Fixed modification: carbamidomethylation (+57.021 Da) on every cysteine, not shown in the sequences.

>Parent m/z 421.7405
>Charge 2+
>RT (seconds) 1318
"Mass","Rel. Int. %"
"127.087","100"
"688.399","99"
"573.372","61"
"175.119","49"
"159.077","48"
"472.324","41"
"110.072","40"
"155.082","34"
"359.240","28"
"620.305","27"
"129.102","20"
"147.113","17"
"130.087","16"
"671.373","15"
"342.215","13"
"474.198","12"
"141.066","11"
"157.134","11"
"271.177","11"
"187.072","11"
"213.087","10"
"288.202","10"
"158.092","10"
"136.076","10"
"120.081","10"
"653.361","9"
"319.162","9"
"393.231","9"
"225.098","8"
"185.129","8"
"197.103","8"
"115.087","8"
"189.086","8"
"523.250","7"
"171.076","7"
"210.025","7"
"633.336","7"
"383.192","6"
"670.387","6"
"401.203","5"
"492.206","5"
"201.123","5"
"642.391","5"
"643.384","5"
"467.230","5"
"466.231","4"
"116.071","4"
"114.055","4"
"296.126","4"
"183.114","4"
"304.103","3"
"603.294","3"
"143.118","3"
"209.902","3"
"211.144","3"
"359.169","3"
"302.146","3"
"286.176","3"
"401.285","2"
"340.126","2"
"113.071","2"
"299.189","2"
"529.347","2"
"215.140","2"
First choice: GPN(+0.98)TIAIR, 0.99
Modifications: deamidation on N3 | Calculated monoisotopic mass: 841.4658 Da | Mass error: +0.8 ppm | Explained intensity: 59% | Bond coverage: 7 of 7 | Order not shown by the fragments: none
Fragment assignments:
127.087  a2
155.082  b2
157.134  internal-IA-CO
158.092  y1-NH3
175.119  y1
185.129  internal-IA
213.087  internal-PN(+0.98)
215.140  internal-TI
271.177  y2-NH3
286.176  internal-TIA
288.202  y2
342.215  y3-NH3
359.240  y3
393.231  y7²⁺
401.203  internal-N(+0.98)TIA
466.231  b5-H2O
472.324  y4
573.372  y5
670.387  y6-H2O
671.373  y6-NH3
688.399  y6

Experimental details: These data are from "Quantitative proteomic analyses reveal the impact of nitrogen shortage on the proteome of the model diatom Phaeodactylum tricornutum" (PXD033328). The sample analysed here came from Phaeodactylum tricornutum. Conditions of this sample: strain: Pt1 CCMP2561; material: cells; time: 7 days. Peptides were produced with trypsin as the protease. The measurements used Q Exactive HF as the mass spectrometer and HCD for fragmentation.